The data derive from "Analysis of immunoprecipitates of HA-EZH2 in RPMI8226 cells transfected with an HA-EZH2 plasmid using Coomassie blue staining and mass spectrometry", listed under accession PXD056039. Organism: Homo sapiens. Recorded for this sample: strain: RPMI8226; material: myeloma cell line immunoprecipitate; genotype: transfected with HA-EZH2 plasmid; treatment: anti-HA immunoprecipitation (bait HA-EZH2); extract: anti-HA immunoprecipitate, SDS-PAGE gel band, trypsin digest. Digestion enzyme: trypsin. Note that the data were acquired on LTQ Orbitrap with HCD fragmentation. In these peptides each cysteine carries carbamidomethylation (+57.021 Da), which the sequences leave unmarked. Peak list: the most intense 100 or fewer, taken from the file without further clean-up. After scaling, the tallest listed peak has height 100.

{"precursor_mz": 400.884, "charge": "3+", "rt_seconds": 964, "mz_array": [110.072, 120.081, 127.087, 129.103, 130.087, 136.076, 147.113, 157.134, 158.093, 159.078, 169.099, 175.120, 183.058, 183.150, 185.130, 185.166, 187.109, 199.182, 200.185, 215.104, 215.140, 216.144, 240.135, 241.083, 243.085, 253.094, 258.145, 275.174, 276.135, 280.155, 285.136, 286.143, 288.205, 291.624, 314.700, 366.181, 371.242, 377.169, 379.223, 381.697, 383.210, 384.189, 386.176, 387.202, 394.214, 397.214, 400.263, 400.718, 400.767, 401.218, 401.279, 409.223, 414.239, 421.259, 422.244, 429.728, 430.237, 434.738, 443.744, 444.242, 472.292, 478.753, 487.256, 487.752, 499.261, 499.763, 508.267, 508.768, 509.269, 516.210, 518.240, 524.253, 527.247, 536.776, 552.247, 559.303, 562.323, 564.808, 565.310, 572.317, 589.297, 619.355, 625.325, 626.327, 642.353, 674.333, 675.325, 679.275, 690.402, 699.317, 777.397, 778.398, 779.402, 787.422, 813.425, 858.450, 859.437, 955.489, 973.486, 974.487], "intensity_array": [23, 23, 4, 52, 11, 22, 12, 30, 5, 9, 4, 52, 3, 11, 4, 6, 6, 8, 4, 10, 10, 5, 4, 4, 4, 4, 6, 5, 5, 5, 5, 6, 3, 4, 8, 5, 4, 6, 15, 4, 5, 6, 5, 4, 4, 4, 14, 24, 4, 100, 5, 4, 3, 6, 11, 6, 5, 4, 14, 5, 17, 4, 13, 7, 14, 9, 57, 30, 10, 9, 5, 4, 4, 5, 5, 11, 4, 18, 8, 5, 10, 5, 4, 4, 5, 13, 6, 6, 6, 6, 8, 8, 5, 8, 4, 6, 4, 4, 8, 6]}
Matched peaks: 129.103 y1-H2O+ | 110.072 imm. H | 120.081 imm. F | 674.333 y5+ | 147.113 y1+ | 559.303 y4+ | 130.087 y1-NH3+ | 422.244 y3+ | 973.486 y8+ | 787.422 y6+ | 858.450 y7+ | 258.145 y2-NH3+ | 429.728 y7++ | 974.487 y8+ isotope | 286.143 internal-VDA | 280.155 y4++ | 642.353 b6+ | 275.174 y2+ | 366.181 internal-LDH | 536.776 y9++ | 394.214 y6++ | 625.325 b6-NH3+ | 397.214 b4-NH3+ | 955.489 y8-H2O+ | 381.697 b7-NH3++ | 414.239 b4+
Possible identities:
- KVDALDHFQK [99%]
Modified residues: none
Chemical formula: C54H85N15O16
Monoisotopic mass: 1199.6299 Da
Intensity explained: 25%
Cleavages seen: 9 of 9
Protein: DNA nucleotidylexotransferase (DNTT, P04053)
Position in protein: 393-402
Organism: Homo sapiens
Measured neutral mass: 1199.630 Da